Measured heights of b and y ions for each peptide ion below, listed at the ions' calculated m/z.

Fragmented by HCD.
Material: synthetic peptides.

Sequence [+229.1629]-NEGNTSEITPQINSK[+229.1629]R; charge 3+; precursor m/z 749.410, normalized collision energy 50
<pre>
175.119[8999] <y(1)>
266.692[300] <y(2)²⁺>
344.213[8101] <b(1)>
473.256[7202] <b(2)>
530.277[6802] <b(3)>
532.377[600] <y(2)>
536.327[900] <y(7)²⁺>
619.409[600] <y(3)>
644.320[10000] <b(4)>
733.452[900] <y(4)>
745.368[4700] <b(5)>
832.400[4399] <b(6)>
846.536[800] <y(5)>
961.442[5200] <b(7)>
974.594[600] <y(6)>
1071.647[3501] <y(7)>
1074.526[600] <b(8)>
1172.695[500] <y(8)>
1501.854[300] <y(11)>
</pre>

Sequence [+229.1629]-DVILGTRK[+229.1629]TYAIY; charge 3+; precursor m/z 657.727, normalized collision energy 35
<pre>
182.081[5201] <y(1)>
295.165[2799] <y(2)>
345.197[10000] <b(1)>
444.266[6399] <b(2)>
492.806[1600] <b(7)²⁺>
557.350[9204] <b(3)>
572.340[400] <y(7)²⁺>
622.864[800] <y(8)²⁺>
651.374[1600] <y(9)²⁺>
670.434[4401] <b(4)>
671.435[1600] <b(8)²⁺>
707.916[1200] <y(10)²⁺>
721.958[400] <b(9)²⁺>
727.455[1600] <b(5)>
764.458[2000] <y(11)²⁺>
803.490[3199] <b(10)²⁺>
813.993[6801] <y(12)²⁺>
828.503[400] <b(6)>
839.009[4401] <b(11)²⁺>
895.551[800] <b(12)²⁺>
987.571[800] <y(6)>
</pre>

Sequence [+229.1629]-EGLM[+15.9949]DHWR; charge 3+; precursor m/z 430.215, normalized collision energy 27
<pre>
175.119[2600] <y(1)>
249.632[7998] <y(3)²⁺>
307.146[2300] <y(4)²⁺>
359.213[800] <b(1)>
361.198[8398] <y(2)>
380.663[2400] <y(5)²⁺>
416.234[7500] <b(2)>
437.205[300] <y(6)²⁺>
464.723[1400] <b(6)²⁺>
465.716[900] <y(7)²⁺>
498.257[5601] <y(3)>
529.318[10000] <b(3)>
557.763[400] <b(7)²⁺>
613.284[5000] <y(4)>
676.354[500] <b(4)>
760.320[500] <y(5)>
791.381[1100] <b(5)>
</pre>

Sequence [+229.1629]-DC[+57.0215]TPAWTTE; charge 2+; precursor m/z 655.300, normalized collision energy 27
<pre>
148.060[1700] <y(1)>
249.108[6802] <y(2)>
345.197[400] <b(1)>
350.156[1899] <y(3)>
505.228[500] <b(2)>
536.235[500] <y(4)>
606.275[3899] <b(3)>
607.272[1300] <y(5)>
703.328[100] <b(4)>
704.325[400] <y(6)>
774.365[10000] <b(5)>
960.445[5601] <b(6)>
1061.492[2300] <b(7)>
1162.540[300] <b(8)>
</pre>

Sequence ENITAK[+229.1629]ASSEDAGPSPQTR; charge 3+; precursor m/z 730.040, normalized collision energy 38
<pre>
175.119[2539] <y(1)>
244.093[10000] <b(2)>
251.143[1111] <y(4)²⁺>
276.167[635] <y(2)>
343.185[635] <y(6)²⁺>
357.177[1111] <b(3)>
501.278[4443] <y(4)>
588.310[1746] <y(5)>
685.363[6665] <y(6)>
742.384[8413] <y(7)>
813.421[8569] <y(8)>
830.429[2856] <y(14)²⁺>
865.947[3174] <y(15)²⁺>
886.520[793] <b(6)>
916.471[5874] <y(16)²⁺>
928.448[3174] <y(9)>
973.013[793] <y(17)²⁺>
1057.491[1587] <y(10)>
1144.523[2380] <y(11)>
1231.555[1904] <y(12)>
1302.592[1587] <y(13)>
</pre>

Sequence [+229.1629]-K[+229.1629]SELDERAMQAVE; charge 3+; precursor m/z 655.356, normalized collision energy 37
<pre>
148.060[4199] <y(1)>
247.129[1801] <y(2)>
294.218[1300] <b(1)²⁺>
337.734[500] <b(2)²⁺>
402.255[3301] <b(3)²⁺>
458.797[1500] <b(4)²⁺>
516.310[10000] <b(5)²⁺>
580.832[1700] <b(6)²⁺>
587.428[600] <b(1)>
658.882[1000] <b(7)²⁺>
694.401[300] <b(8)²⁺>
759.921[2300] <b(9)²⁺>
803.503[500] <b(3)>
804.403[1300] <y(7)>
823.950[4800] <b(10)²⁺>
859.469[2600] <b(11)²⁺>
909.003[300] <b(12)²⁺>
933.446[4099] <y(8)>
1031.614[1600] <b(5)>
1048.473[400] <y(9)>
1161.557[800] <y(10)>
1377.631[600] <y(12)>
</pre>